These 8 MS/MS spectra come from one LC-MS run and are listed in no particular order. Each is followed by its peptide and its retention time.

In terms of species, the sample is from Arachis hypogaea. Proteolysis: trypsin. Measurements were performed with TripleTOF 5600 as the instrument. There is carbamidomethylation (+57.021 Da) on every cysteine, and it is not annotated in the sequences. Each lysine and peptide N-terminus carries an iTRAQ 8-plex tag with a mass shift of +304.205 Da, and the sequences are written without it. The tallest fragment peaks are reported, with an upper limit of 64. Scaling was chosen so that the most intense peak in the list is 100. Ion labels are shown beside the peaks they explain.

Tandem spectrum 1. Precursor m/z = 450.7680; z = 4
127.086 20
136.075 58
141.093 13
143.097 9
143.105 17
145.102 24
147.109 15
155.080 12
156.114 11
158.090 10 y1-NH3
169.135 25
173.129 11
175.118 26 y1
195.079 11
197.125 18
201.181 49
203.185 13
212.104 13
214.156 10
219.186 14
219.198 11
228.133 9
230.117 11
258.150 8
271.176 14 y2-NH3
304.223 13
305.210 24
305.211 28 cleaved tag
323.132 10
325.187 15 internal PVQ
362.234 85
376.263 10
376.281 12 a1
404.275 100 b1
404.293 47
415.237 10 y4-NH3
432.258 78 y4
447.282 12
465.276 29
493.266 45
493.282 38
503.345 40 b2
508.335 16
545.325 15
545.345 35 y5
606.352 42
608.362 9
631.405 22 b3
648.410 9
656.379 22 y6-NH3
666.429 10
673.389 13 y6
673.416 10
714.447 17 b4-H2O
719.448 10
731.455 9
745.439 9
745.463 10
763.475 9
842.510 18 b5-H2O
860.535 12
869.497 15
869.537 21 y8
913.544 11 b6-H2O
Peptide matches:
- VVQTQAPVQLGSLR, secure
RT (min): 21.5

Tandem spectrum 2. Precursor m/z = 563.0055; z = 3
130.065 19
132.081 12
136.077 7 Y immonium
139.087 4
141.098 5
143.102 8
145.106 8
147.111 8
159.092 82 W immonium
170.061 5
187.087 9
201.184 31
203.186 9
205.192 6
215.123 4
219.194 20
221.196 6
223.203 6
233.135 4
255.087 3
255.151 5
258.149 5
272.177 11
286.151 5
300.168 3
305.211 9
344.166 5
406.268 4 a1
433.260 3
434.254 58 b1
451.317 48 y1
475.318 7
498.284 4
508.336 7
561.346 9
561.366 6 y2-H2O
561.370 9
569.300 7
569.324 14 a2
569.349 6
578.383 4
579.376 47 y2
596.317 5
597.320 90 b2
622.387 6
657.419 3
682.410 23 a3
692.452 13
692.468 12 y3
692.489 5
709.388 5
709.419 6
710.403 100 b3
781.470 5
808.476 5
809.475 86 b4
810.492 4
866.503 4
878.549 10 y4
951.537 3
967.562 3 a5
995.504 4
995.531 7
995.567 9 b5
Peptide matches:
- EYLVWLQK, secure
RT (min): 34.2

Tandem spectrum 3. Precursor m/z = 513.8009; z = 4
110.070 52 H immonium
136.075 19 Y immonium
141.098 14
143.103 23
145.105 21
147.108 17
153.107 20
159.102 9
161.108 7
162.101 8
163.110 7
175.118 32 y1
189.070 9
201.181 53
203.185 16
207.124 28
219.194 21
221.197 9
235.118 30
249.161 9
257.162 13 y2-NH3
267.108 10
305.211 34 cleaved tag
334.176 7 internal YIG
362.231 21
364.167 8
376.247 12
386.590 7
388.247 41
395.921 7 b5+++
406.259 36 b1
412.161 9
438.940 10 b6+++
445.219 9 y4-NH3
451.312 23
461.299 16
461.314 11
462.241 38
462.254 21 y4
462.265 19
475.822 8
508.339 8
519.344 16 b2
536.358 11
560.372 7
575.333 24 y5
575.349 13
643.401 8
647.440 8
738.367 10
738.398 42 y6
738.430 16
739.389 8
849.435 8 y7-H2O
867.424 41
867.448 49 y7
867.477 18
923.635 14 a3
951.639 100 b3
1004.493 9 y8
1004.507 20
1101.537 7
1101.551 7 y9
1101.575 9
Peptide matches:
- TLKPHEYIGMVR, secure
RT (min): 12.5

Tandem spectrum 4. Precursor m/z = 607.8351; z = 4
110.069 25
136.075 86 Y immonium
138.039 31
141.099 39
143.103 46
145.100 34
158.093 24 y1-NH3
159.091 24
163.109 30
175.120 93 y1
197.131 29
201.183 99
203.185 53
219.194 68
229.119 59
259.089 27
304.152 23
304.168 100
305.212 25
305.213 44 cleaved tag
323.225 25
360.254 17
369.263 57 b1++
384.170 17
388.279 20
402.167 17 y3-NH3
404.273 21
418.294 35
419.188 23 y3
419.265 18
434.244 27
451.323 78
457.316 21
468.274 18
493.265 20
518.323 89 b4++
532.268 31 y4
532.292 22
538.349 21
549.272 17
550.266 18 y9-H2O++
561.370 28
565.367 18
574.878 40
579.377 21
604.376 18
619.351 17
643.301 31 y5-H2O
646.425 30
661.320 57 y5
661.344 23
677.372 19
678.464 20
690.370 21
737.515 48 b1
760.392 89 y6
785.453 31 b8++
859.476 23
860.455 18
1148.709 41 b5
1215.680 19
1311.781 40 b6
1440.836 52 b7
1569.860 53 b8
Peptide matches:
- KPSNLYEEVVEIDER, secure
RT (min): 30.6

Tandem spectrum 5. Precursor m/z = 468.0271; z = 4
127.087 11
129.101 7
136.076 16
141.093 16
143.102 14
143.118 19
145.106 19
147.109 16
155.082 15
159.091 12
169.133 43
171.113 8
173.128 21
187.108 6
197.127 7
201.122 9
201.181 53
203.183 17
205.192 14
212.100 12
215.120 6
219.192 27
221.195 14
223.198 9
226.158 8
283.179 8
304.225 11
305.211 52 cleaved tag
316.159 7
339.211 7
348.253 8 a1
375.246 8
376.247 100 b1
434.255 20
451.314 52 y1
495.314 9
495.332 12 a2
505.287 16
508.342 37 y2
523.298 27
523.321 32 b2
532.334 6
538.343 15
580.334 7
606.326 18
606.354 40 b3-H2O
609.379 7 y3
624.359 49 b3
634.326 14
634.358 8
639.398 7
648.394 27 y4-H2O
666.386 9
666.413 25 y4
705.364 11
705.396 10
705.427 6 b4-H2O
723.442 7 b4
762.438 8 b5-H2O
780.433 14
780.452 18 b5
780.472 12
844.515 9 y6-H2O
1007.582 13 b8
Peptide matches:
- AFTVGIGGPVGTGK, probable
RT (min): 22.5

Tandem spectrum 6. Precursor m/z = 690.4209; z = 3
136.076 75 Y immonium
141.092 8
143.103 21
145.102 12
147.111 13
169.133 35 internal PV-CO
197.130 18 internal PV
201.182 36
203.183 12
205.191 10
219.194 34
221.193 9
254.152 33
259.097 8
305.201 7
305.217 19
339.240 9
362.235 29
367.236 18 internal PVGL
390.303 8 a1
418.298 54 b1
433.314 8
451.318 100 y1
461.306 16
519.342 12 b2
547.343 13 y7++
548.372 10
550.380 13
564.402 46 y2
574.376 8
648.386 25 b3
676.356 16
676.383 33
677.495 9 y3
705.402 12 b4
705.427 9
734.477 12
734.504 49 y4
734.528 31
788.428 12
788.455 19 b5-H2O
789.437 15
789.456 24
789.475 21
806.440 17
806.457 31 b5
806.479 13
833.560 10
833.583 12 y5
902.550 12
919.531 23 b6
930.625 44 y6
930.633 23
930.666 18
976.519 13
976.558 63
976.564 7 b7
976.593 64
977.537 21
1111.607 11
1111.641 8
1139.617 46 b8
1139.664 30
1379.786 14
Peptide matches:
- LTEGTLGYPVGLIK, secure
RT (min): 34.6

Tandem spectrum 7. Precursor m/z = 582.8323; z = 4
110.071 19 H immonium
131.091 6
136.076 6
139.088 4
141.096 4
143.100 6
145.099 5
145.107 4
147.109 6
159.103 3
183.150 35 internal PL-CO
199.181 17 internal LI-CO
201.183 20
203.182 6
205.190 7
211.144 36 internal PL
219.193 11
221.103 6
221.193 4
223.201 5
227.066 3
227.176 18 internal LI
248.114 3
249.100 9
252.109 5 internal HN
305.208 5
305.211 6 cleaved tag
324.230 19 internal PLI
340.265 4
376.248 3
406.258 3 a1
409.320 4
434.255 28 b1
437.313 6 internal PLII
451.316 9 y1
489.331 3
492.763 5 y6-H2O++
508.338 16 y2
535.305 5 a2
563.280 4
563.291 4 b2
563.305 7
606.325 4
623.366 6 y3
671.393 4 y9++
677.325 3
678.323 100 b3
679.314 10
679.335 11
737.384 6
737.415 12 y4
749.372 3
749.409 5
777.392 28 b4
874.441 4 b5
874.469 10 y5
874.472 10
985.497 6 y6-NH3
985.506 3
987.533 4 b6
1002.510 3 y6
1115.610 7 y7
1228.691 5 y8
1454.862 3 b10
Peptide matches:
- EEDVPLIIIQHNDGK, secure
RT (min): 26.1

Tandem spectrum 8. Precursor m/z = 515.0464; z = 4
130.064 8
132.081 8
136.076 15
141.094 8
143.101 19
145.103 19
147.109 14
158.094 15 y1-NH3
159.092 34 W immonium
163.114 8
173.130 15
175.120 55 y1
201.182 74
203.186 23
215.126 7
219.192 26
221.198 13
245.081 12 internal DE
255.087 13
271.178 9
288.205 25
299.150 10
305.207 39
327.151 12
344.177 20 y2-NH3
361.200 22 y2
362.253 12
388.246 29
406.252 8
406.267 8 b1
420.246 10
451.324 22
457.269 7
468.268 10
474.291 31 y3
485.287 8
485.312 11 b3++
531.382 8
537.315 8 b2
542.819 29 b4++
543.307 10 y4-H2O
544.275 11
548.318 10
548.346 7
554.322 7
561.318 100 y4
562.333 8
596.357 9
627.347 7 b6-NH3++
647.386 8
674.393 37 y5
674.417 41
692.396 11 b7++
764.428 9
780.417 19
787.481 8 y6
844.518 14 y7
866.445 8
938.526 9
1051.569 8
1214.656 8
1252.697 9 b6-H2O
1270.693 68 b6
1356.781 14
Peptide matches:
- TMKDEGIISLWR, secure
RT (min): 30.5